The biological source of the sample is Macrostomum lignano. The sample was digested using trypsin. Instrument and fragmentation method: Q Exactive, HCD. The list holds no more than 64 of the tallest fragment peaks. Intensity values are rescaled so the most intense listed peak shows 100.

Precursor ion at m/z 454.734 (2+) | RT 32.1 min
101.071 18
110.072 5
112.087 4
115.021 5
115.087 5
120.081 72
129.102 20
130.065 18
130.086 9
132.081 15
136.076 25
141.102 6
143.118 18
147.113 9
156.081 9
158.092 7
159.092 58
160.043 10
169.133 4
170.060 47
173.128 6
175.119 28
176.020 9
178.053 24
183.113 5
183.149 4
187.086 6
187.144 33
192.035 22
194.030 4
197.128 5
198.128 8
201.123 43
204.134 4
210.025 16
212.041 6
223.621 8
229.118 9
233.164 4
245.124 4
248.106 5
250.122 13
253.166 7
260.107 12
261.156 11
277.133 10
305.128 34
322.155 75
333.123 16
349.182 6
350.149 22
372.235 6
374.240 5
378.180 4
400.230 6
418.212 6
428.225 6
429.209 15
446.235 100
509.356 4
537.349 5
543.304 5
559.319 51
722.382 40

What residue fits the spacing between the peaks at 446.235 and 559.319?
The difference is 113.084, which corresponds to leucine or isoleucine (L/I), residue mass 113.084.

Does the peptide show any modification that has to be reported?
No, nothing to report.

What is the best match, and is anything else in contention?
* WYIPSSR 99%

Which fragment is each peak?
imm R-NH3: 112.087
imm Y: 136.076
y(1)-NH3: 158.092
imm W: 159.092
y(1): 175.119
y(4)(2+): 223.621
y(2)-NH3: 245.124
a(2): 322.155
y(3): 349.182
b(2): 350.149
y(4)-H2O: 428.225
y(4)-NH3: 429.209
y(4): 446.235
y(5): 559.319
y(6): 722.382

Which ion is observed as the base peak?
For m/z 446.235, the assignment is y(4): the last 4 residues (PSSR), charge 1+.